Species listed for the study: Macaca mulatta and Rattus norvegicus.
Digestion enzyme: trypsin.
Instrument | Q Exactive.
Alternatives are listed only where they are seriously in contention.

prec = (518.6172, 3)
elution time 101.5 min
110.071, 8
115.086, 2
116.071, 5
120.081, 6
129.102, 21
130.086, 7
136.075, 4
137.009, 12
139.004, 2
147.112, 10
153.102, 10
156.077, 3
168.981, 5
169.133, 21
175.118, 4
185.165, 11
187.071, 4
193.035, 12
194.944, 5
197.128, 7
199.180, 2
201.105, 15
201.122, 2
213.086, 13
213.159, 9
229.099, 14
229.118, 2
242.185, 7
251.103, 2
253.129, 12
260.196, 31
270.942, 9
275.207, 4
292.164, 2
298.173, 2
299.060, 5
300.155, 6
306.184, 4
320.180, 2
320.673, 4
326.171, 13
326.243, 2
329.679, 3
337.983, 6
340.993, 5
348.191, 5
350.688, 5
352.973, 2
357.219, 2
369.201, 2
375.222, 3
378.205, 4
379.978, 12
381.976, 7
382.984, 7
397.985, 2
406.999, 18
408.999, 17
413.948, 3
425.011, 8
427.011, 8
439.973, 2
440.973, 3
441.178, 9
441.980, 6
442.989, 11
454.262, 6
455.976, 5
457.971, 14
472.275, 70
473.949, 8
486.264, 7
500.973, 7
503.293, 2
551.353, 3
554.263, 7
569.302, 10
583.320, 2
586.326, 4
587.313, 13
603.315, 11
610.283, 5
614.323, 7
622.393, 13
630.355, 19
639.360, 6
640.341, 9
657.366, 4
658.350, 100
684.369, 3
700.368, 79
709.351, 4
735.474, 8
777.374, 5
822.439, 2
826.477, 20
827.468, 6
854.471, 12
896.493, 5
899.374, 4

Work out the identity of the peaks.
658.350 → b6
700.368 → y6
472.275 → y4
260.196 → y2
169.133 → PV-CO internal
129.102 → y1-H2O
826.477 → a8
630.355 → a6
201.105 → PM-CO internal
229.099 → PM internal
213.086 → PD internal
326.171 → PDL internal
587.313 → b5
854.471 → b8
603.315 → y5
147.112 → y1
569.302 → b5-H2O
640.341 → b6-H2O
441.178 → PMPD internal
242.185 → y2-H2O
130.086 → y1-NH3
486.264 → b4
554.263 → PMPDL internal
197.128 → PV internal
454.262 → y4-H2O
896.493 → y8
350.688 → y6++
320.673 → b6-H2O++
378.205 → b7++
329.679 → b6++
375.222 → y3
201.122 → DL-CO internal
229.118 → DL internal
369.201 → b7-H2O++

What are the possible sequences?
SRLQ(+0.98)TAPVPMPDLK
Reliability: 0.98
Lower-ranked matches: n/a

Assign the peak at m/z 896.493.
m/z 896.493, ion y8, the last 8 residues (PVPMPDLK), charge 1+.